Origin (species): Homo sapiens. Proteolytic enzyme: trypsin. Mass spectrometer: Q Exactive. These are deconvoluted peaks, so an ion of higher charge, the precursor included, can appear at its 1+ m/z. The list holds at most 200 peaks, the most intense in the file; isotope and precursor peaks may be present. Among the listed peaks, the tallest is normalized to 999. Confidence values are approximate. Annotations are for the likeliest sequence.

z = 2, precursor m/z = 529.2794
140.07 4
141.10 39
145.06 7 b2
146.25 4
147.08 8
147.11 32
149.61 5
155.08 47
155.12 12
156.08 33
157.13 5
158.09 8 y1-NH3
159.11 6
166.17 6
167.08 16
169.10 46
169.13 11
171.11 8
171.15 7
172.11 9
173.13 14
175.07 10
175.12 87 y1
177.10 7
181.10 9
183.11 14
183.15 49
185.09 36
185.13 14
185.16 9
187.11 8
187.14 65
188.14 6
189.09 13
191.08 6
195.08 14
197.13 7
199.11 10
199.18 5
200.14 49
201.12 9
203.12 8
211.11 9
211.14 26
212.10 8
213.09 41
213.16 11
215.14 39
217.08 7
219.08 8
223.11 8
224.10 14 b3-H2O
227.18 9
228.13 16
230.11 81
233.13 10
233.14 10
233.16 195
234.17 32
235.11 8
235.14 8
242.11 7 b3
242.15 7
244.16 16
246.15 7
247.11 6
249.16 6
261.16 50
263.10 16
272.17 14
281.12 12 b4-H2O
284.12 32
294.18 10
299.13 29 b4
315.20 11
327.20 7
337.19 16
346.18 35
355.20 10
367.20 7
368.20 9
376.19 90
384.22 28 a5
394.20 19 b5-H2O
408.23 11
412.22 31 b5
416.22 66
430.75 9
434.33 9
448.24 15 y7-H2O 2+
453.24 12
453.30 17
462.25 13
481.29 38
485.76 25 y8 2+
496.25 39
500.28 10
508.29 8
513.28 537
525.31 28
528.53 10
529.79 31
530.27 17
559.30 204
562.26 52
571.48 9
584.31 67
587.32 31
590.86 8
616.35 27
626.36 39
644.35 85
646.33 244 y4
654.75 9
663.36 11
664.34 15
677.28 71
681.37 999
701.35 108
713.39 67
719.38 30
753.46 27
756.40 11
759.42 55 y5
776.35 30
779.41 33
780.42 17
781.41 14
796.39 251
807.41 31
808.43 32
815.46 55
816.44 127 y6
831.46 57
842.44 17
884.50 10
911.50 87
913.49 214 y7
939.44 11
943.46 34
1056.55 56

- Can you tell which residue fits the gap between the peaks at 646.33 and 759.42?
  Here the gap is 113.09, a match for leucine or isoleucine (L/I) with its residue mass of 113.08.

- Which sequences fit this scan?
  * SGPGIWRER, probability 90%